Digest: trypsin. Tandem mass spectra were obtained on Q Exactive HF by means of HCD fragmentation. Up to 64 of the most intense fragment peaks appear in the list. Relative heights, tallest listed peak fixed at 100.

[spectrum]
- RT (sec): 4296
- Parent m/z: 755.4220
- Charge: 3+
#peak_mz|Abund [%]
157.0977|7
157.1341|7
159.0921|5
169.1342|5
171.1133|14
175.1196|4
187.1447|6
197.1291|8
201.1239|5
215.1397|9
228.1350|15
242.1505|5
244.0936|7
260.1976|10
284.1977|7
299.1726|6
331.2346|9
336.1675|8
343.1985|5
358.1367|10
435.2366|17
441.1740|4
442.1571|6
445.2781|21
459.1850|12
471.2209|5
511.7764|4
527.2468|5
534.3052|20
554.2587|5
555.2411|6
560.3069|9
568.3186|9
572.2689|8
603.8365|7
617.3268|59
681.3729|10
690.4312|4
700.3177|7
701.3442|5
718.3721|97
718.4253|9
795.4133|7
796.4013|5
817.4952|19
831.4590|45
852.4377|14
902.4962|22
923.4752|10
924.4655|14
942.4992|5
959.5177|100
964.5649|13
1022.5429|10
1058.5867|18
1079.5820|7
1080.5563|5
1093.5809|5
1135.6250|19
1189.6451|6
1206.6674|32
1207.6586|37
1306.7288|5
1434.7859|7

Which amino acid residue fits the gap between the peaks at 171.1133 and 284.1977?
A residue mass of 113.0841, that of leucine or isoleucine (L/I), matches the observed gap of 113.0844.

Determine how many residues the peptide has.
23 residues long.

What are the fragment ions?
959.5177: y10, 718.3721: y7, 617.3268: y6, 831.4590: y8, 1206.6674: b12, 902.4962: y9, 445.2781: y4, 534.3052: int(PTHVV), 1135.6250: b11, 817.4952: b8, 1058.5867: y11, 435.2366: int(PTHV), 228.1350: int(GAV), 171.1133: b2, 964.5649: b9, 681.3729: int(PTHVVF), 358.1367: int(GDNA), 260.1976: y2, 568.3186: b11^2+, 718.4253: b7, 560.3069: y5, 331.2346: y3, 215.1397: int(LT), 336.1675: int(PTH), 197.1291: int(LT-H2O), 284.1977: b3, 157.0977: int(VG), 603.8365: b12^2+, 1189.6451: b12-NH3, 187.1447: int(LT-CO), 299.1726: int(NAL), 343.1985: int(GALT), 242.1505: int(GAL), 701.3442: y7-NH3, 942.4992: y19^2+, 690.4312: a7

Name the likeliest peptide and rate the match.
GLIPTHVVFNGAVGALTGDNALK (99%)

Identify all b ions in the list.
b2, b3, b7, b8, b9, b11 and b12.